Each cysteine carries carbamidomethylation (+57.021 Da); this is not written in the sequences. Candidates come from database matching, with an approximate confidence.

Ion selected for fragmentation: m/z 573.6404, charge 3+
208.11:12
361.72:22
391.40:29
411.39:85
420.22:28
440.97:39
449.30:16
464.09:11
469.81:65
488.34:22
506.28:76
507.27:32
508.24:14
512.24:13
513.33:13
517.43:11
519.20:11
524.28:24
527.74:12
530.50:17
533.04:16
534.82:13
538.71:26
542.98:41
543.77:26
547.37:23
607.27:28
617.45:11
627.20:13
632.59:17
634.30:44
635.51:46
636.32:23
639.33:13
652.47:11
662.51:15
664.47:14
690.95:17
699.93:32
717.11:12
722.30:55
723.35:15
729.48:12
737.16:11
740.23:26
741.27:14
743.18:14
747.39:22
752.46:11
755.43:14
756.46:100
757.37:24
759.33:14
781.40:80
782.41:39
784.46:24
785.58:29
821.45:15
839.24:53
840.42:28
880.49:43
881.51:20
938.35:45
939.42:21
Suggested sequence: HEVSGETVVFQGGALGK(+4.03) (high)
Modified residues: a SILAC label on K17
Cleavages seen: 9 of 16
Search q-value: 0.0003
From protein: Proteasome adapter and scaffold protein ECM29 (ECPAS, Q5VYK3)
Residues: 1040-1056
Organism: Homo sapiens
Residues whose order the peaks leave open: H1-T7, G16-K17
Matched peaks: 756.46 is b15^2, 781.40 is y8, 506.28 is y6, 469.81 is b9^2, 839.24 is b8, 635.51 is b12^2, 938.35 is b9, 634.30 is y7, 880.49 is y9, 542.98 is b10^2, 782.41 is y8 13C, 440.97 is y9^2, 507.27 is y6 13C, 699.93 is b14^2, 391.40 is y8^2, 607.27 is b11^2, 840.42 is b8 13C, 420.22 is b8^2, 740.23 is b7, 939.42 is b9 13C, 881.51 is y9 13C, 690.95 is b14-H2O^2, 449.30 is y5, 664.47 is b13^2, 741.27 is b7 13C, 208.11 is y2

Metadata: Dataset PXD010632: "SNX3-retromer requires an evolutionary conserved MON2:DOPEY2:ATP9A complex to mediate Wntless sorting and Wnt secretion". Origin (species): Homo sapiens. Experimental condition: strain: RPE-1; material: cell lysate; extract: GFP nanotrap immunoprecipitation; silac channels: GFP (light), GFP-SNX3 (medium), GFP-SNX12 (heavy). The protein sample was treated with trypsin for digestion. Fragmentation by CID; spectra measured on LTQ Orbitrap Velos. Fragment m/z values are accurate only to about 0.5.